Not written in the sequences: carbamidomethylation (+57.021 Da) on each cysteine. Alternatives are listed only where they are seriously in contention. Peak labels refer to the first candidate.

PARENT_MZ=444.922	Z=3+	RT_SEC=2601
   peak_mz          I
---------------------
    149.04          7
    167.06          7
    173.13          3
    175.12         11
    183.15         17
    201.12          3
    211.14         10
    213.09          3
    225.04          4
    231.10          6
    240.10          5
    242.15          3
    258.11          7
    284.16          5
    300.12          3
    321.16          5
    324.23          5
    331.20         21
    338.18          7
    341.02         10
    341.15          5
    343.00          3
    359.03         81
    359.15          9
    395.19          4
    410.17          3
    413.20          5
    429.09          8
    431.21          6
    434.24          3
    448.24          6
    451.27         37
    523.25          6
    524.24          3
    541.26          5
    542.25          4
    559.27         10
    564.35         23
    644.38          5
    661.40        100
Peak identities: y1 +R = 175.12, y2 +Y = 338.18, y3 +L = 451.27, y4 +I = 564.35, y5 +P = 661.40, y5^2 = 331.20, b2 +LS = 201.12, b4 +TE = 431.21, b5 +Q = 559.27, y2-NH3 = 321.16, y3-NH3 = 434.24, y5-NH3 = 644.38, b3-H2O = 284.16, b4-H2O = 413.20, b5-H2O = 541.26, a2 = 173.13, internal-IP-CO = 183.15, internal-IP = 211.14, internal-TE-H2O = 213.09, internal-TE = 231.10, internal-EQ-H2O = 240.10, internal-QI = 242.15, internal-EQ = 258.11, internal-IPI = 324.23, internal-TEQ-H2O = 341.15, internal-TEQ = 359.15
Best match: LSTEQIPILYR
Estimated confidence: secure
Elemental formula: C61H101N15O18 | Calculated mass: 1331.7449 Da | Bond coverage: 8 of 10 | From protein: Glutamine--fructose-6-phosphate aminotransferase [isomerizing] 2 (GFPT2, O94808) | Residues: 214-224 | Observed mass: 1331.744 Da | Order not fixed by the main ion series: L1-S2, T3-E4

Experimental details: Biological source: Homo sapiens. The digesting enzyme was trypsin. Precursors were fragmented using HCD.